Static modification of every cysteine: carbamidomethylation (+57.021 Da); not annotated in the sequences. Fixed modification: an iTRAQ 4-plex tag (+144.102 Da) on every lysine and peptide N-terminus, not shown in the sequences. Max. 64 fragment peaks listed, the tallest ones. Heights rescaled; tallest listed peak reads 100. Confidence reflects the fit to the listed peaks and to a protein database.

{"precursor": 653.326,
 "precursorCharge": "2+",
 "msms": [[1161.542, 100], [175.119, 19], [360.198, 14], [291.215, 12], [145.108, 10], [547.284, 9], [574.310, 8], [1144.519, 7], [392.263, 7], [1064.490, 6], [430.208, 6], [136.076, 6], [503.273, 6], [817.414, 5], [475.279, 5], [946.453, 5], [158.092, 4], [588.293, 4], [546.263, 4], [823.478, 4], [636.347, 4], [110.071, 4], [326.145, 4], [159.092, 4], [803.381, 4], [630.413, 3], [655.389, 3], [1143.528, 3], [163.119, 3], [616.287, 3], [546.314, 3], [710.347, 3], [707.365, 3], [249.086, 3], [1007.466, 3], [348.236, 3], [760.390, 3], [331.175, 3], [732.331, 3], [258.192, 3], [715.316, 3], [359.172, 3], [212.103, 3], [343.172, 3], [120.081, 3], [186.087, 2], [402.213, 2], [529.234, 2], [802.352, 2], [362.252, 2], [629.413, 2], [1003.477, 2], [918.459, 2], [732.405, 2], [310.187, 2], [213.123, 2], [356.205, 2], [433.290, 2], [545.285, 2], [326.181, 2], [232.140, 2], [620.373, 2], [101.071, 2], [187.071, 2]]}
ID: PGGFAWGEGQR
Reliability: very strong
Also possible: none found
Chemical formula: C56[13C]3H84N17[15N]O16
Source protein: Derlin-2 (Derl2, Q8BNI4)
Residues: 226-236
Taxon: Mus musculus
Neutral mass: 1304.637 Da
Peak annotations:
175.119 → y1
360.198 → y3
546.263 → y5
803.381 → y7
1007.466 → y9
1064.490 → y10
356.205 → b3
503.273 → b4
574.310 → b5
760.390 → b6
817.414 → b7
946.453 → b8
1003.477 → b9
158.092 → y1-NH3
343.172 → y3-NH3
529.234 → y5-NH3
715.316 → y6-NH3
475.279 → a4
546.314 → a5
918.459 → a8
101.071 → imm(Q)
120.081 → imm(F)
159.092 → imm(W)
145.108 → tag ion

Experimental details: The sample under study is from Mus musculus. The sample: material: sperm; itraq mix: Cmtm4 knockout and wild type. Enzyme used for proteolysis: trypsin. Which instrument? Q Exactive.